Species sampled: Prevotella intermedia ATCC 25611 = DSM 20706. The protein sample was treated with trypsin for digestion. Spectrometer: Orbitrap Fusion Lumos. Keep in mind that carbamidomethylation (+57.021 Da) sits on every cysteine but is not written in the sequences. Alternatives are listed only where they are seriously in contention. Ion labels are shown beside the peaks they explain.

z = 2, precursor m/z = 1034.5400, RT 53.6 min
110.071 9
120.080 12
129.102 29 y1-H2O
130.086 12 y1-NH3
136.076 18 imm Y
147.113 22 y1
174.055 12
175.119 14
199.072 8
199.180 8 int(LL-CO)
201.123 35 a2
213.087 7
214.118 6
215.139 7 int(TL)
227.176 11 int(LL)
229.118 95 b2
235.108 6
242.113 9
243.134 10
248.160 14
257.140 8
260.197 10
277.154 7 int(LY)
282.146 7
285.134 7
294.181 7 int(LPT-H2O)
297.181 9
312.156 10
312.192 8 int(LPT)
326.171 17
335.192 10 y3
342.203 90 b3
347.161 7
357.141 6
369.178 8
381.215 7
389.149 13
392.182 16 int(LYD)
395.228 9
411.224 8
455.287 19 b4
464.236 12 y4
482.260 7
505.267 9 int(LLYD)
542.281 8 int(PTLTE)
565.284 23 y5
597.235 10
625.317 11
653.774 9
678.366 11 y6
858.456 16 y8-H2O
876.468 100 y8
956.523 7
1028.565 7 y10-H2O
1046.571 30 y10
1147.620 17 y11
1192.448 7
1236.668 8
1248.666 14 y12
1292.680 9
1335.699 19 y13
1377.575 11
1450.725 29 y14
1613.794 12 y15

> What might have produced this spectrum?
DLLLYDSTTGLPTLTETSK, probability 98%

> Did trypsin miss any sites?
Missed sites: 0.